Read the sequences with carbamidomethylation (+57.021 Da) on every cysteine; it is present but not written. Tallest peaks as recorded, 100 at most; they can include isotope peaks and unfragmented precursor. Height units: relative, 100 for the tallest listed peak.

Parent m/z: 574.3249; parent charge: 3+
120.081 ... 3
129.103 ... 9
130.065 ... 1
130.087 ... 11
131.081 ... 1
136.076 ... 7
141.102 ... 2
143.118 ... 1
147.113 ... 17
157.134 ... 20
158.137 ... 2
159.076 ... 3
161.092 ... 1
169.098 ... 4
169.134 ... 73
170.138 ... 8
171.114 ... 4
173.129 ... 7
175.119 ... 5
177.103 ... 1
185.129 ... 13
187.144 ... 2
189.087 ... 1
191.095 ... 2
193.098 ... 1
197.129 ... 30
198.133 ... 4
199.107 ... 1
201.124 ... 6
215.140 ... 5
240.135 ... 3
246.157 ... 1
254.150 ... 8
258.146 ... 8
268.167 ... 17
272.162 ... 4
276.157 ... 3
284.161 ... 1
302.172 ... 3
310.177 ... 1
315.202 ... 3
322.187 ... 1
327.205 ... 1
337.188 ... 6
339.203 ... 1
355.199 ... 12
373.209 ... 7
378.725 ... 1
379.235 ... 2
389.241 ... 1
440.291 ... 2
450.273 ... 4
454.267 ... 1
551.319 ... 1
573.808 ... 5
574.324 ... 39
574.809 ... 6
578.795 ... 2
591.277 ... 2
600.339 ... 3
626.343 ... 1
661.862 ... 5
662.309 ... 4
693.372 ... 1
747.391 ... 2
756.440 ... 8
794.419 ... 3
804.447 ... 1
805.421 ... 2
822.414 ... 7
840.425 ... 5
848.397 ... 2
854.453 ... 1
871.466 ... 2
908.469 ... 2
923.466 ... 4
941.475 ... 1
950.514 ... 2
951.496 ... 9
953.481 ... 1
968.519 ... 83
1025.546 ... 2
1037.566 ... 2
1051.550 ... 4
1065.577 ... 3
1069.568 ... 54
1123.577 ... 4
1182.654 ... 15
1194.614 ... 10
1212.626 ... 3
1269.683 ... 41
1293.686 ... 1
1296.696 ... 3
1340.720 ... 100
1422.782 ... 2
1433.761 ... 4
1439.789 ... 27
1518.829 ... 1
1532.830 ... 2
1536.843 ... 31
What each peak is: y1-H2O+ = 129.103; y1-NH3+ = 130.087; int. AS-CO = 131.081; int. AP-CO = 141.102; int. VA-CO = 143.118; y1+ = 147.113; a2+ = 157.134; a2+ M+1 = 158.137; int. AS = 159.076; int. AP = 169.098; int. PV-CO = 169.134; int. PV-CO M+1 = 170.138; int. VA = 171.114; int. SI-CO = 173.129; b2+ = 185.129; int. IT-CO = 187.144; int. PV = 197.129; int. PV M+1 = 198.133; int. TP = 199.107; int. SI = 201.124; int. IT = 215.140; int. ASI-H2O = 254.150; y2-H2O+ = 258.146; int. APV = 268.167; int. ASI = 272.162; y2+ = 276.157; int. SIT-H2O = 284.161; int. SIT = 302.172; int. APVA = 339.203; int. PVAS = 355.199; int. ASIT = 373.209; y6++ = 378.725; y3+ = 389.241; prec+++ = 574.324; y5+ = 600.339; y11-H2O++ = 626.343; y12-H2O++ = 661.862; int. PDRPNL = 693.372; y6+ = 756.440; y15++ = 804.447; y7+ = 871.466; y8-H2O+ = 950.514; y8-NH3+ = 951.496; y8+ = 968.519; y9-H2O+ = 1051.550; y9+ = 1069.568; y10+ = 1182.654; y11+ = 1269.683; y12+ = 1340.720; y13+ = 1439.789; y14-H2O+ = 1518.829; y14+ = 1536.843
Sequences that fit:
1) IAPVASITPDRPNLEK: high, 99%
PTMs: none
Molecular formula: C76H129N21O24
Calculated monoisotopic mass: 1719.9519 Da
Precursor mass error: +0.5 ppm
Cleavages seen: 14 of 15
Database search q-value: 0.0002
From protein: Cell division protein SepF (sepF2, A0ABY3Z9D7)
Location: 85-100
Species: Streptomyces rimosus
Observed mass: 1719.953 Da
Residues whose order the peaks leave open: P12-N13

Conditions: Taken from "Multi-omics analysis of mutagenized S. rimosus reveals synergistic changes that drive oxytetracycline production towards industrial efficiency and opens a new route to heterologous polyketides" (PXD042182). Derived from Streptomyces rimosus subsp. rimosus. Recorded for this sample: material: cells. Protease for the digest: trypsin. Instrument: Q Exactive HF. These are deconvoluted peaks, so an ion of higher charge, the precursor included, can appear at its 1+ m/z.